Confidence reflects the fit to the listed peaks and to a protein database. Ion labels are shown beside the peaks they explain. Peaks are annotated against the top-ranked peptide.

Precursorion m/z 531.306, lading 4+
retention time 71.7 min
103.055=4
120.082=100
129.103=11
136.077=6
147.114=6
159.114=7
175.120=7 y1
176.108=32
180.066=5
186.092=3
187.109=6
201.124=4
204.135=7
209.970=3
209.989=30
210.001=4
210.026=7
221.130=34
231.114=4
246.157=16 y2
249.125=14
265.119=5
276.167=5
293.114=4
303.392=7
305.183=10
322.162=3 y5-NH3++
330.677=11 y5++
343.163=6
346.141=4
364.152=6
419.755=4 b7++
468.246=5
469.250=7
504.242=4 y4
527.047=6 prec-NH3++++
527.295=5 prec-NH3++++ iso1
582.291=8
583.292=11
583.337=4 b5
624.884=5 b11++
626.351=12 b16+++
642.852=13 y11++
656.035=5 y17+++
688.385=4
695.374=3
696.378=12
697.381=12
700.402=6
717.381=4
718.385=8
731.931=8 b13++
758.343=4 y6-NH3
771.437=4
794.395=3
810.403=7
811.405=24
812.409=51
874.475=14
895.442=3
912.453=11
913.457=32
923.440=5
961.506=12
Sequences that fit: {"RAVQQVRPILSVDREEAR": "very likely"}
Modified residues: none; Matched intensity: 15%; Bond coverage: 8 of 17; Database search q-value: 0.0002; Protein: NADH dehydrogenase [ubiquinone] 1 alpha subcomplex subunit 6 (ND-B14, Q7JZK1); Measured neutral mass: 2121.195 Da
Likely co-fragmented peptide: FTDINYTGK (2+, m/z 529.77): y1 147.114 | y2 204.135 | b2 249.125 | y3 305.183 | b3 364.152 | y4 468.246 | y5 582.291 | y6 695.374 | y7 810.403

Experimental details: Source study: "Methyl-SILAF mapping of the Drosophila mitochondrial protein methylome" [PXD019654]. The sample is from Drosophila melanogaster. enzyme=trypsin. Precursor fragmentation: HCD.